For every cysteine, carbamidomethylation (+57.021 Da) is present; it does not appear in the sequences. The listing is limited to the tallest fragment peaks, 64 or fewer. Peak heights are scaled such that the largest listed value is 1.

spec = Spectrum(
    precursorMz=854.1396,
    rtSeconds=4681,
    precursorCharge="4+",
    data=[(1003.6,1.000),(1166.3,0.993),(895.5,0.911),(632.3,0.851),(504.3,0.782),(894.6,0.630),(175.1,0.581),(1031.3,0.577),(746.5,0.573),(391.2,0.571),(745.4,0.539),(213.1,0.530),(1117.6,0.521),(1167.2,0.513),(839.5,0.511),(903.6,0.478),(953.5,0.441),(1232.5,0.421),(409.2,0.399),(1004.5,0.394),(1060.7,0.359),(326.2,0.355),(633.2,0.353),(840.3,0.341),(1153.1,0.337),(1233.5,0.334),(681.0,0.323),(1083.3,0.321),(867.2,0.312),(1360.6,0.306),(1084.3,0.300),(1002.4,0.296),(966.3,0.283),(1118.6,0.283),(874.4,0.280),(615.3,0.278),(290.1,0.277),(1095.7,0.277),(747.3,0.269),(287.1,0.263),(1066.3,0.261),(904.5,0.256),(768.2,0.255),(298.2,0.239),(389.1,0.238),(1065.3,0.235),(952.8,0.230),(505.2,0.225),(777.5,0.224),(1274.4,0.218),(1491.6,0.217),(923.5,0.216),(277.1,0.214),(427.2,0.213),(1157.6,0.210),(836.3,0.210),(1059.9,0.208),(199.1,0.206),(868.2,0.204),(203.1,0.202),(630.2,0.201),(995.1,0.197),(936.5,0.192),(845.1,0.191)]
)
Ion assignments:
y1 +R 175.1
y2 +D 290.1
y3 +T 391.2
y4 +I 504.3
y5 +Q 632.3
y6 +L 745.4
y7 +E 874.4
y8 +Q 1002.4
y9 +D 1117.6
y10 +D 1232.5
y11 +K 1360.6
y11²⁺ 681.0
y12²⁺ +M 746.5
y13²⁺ +W 839.5
y14²⁺ +Q 903.6
y16²⁺ +TV 1003.6
y17²⁺ +I 1059.9
y19²⁺ +PD 1166.3
y21²⁺ +SE 1274.4
b2 +AM 203.1
b6 768.2
b7 +V 867.2
b9 +SE 1083.3
y5-NH3 615.3
y15²⁺ or b16-H2O²⁺ 952.8
b13-H2O or y12 1491.6
y4 iso1 505.2
y5 iso1 633.2
b7 iso1 868.2
y9 iso1 1118.6
y10 iso1 1233.5
Proposed peptides:
  AMFECEVSEPDITVQWMKDDQELQITDR	confident
Molecular formula: C145H225N37O52S3
Precursor mass error: +0.9 ppm
Backbone bonds with an ion: 20 of 27
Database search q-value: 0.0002
From protein: Titin (TTN, Q8WZ42)
Position in protein: 3075-3102
Observed mass: 3412.529 Da

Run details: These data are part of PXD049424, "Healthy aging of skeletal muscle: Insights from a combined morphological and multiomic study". Species sampled: Homo sapiens. Experimental condition: material: skeletal muscle biopsy; clinical group: healthy (no neuromuscular disorder); extract: whole tissue protein lysate, tryptic digest. Enzyme used for proteolysis: trypsin. Acquisition: HCD on Orbitrap Fusion Lumos. Fragment masses are of low resolution, good to about 0.5 m/z.